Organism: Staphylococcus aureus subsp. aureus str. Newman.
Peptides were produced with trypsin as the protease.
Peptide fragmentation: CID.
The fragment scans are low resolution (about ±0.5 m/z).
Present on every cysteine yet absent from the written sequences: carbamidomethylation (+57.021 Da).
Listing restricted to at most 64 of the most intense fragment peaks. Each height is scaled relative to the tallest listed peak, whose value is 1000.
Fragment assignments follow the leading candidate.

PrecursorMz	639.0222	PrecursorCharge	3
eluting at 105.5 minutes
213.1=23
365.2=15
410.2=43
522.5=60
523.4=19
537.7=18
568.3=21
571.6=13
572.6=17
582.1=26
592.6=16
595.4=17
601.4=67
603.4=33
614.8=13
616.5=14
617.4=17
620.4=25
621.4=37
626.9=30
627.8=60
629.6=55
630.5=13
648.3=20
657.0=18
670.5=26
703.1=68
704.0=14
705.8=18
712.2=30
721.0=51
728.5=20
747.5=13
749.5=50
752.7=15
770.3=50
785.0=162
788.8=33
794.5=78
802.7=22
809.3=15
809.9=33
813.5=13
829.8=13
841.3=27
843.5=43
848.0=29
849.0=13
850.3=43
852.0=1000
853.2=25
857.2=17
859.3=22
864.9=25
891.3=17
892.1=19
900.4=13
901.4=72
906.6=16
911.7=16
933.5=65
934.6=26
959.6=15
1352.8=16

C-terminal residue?
K (lysine).

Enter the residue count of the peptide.
Number of residues: 16.

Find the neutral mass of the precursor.
1914.045 Da, obtained as 3 × (m/z − 1.00728).

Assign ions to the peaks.
y12++ 721.0 | y13++ +F 794.5 | y14++ +D 852.0 | y15++ +V 901.4 | b2 +LV 213.1 | b5 +DFQ 603.4 | b7 +QQ 859.3 | y13-H2O++ 785.0 | b7-H2O 841.3

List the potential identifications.
LVDFQQQIVDHIQPVK[Label:13C(6)15N(2)] - very high, 99%

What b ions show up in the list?
b2, b5 and b7.

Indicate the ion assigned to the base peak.
The m/z 852.0 peak is y14++, meaning the last 14 residues (DFQQQIVDHIQPVK), charge 2+.

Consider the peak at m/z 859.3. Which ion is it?
Peak m/z 859.3 -> b7: the first 7 residues (LVDFQQQ), charge 1+.